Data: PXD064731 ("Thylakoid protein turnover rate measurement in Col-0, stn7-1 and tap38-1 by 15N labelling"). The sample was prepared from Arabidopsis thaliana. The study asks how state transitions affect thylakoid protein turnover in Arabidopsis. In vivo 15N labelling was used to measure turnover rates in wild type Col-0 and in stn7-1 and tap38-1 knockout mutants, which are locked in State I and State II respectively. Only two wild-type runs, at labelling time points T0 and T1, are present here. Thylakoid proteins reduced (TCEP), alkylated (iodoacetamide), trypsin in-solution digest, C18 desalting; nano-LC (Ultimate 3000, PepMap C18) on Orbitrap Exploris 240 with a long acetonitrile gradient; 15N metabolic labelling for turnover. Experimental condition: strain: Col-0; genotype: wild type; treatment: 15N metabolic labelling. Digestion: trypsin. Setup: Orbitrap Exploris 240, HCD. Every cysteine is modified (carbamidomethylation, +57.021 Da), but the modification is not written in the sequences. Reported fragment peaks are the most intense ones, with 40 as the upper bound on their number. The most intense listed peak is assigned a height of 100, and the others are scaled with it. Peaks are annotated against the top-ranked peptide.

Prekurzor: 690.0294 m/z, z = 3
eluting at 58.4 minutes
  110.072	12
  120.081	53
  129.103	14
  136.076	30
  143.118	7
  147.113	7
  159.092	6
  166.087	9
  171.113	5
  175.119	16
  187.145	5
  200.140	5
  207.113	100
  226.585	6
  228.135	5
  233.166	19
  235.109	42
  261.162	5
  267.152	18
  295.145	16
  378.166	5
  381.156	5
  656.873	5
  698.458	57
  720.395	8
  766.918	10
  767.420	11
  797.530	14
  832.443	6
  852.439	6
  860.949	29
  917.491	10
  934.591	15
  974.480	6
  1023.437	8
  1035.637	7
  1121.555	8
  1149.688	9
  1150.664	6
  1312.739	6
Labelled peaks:
- y1+ +R, 175.119
- y6+, 698.458
- y7+ +V, 797.530
- y8+ +H, 934.591
- y9+ +T, 1035.637
- y10+ +N, 1149.688
- y11+ +Y, 1312.739
- y11++, 656.873
- y13++ +GY, 766.918
- y14++ +M, 832.443
- y15++ +G, 860.949
- y16++ +I, 917.491
- b2+ +SF, 235.109
- y15-NH3++, 852.439
- a2+, 207.113
- IG-CO internal, 143.118
- IG internal, 171.113
- FI-CO internal, 233.166
- FI internal, 261.162
- immonium H, 110.072
- immonium F, 120.081
- immonium Y, 136.076
- y13++ M+1, 767.420
Sequence: SFIGMGYYNTHVPTVILR
Probability correct: 99%
Formula: C96H146N24O25S
Monoisotopic mass: 2067.0612 Da
Bonds covered: 11 of 17
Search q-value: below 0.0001